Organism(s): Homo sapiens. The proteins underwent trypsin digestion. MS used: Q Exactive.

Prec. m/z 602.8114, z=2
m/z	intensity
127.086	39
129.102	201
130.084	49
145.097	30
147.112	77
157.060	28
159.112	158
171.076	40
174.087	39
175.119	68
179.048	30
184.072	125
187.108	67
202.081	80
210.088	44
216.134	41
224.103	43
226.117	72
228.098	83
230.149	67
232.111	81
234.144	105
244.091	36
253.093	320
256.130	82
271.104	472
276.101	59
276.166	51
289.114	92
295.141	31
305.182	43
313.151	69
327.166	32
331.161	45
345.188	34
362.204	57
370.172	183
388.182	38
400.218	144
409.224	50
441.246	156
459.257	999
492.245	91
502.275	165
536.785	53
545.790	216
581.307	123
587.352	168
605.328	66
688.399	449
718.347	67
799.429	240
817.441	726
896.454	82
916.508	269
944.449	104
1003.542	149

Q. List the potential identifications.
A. [Carbamyl]-ASSVETKPGASK, 90%

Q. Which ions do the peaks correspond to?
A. {"147.112": "y1", "234.144": "y2", "305.182": "y3", "362.204": "y4", "459.257": "y5", "587.352": "y6", "688.399": "y7", "817.441": "y8", "409.224": "y8++", "916.508": "y9", "1003.542": "y10", "502.275": "y10++", "545.790": "y11++", "202.081": "b2", "289.114": "b3", "388.182": "b4", "129.102": "y1-H2O", "130.084": "y1-NH3", "216.134": "y2-H2O", "441.246": "y5-H2O", "799.429": "y8-H2O", "400.218": "y8-H2O++", "536.785": "y11-H2O++", "184.072": "b2-H2O", "271.104": "b3-H2O", "370.172": "b4-H2O", "174.087": "a2", "159.112": "int SV-CO", "187.108": "int SV", "226.117": "int PGA", "230.149": "int TK", "313.151": "int PGAS"}

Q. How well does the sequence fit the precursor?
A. The m/z calculates to 602.8120, so the error is -1.1 ppm.

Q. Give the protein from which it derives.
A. Histone H1.1 (H1-1, Q02539), residues 114 to 125.